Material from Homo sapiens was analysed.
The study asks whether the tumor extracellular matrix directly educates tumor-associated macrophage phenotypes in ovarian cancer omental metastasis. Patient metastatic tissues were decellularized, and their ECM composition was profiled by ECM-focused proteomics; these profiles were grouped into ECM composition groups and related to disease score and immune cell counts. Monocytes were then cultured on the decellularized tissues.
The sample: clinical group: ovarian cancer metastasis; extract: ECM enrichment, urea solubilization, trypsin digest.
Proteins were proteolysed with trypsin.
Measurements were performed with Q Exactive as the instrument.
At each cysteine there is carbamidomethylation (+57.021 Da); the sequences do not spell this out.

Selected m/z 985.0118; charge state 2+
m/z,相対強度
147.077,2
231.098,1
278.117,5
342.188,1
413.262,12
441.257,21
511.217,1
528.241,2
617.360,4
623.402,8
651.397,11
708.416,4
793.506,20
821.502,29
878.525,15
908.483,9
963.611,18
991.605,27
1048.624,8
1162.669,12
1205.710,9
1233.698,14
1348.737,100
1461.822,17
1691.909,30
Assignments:
y1: 147.077
TE internal: 231.098
y2: 278.117
b4: 342.188
a5: 413.262
b5: 441.257
b14 2+: 617.360
a7: 623.402
b7: 651.397
b8: 708.416
a9: 793.506
b9: 821.502
b10: 878.525
a11: 963.611
b11: 991.605
b12: 1048.624
b13: 1162.669
a14: 1205.710
b14: 1233.698
b15: 1348.737
b16: 1461.822
b18: 1691.909
Peptide: RGGAVPIGIGIGNADITEMQ
Confidence in the match: 99%
PTMs: none; Precursor error: -0.4 ppm; Bond coverage: 14 of 19; Source protein: Collagen alpha-3(VI) chain (COL6A3, P12111); Position in protein: 1157-1176; Organism: Homo sapiens; Measured neutral mass: 1968.009 Da; Order not fixed by the main ion series: R1-A4, P6-I7, T17-E18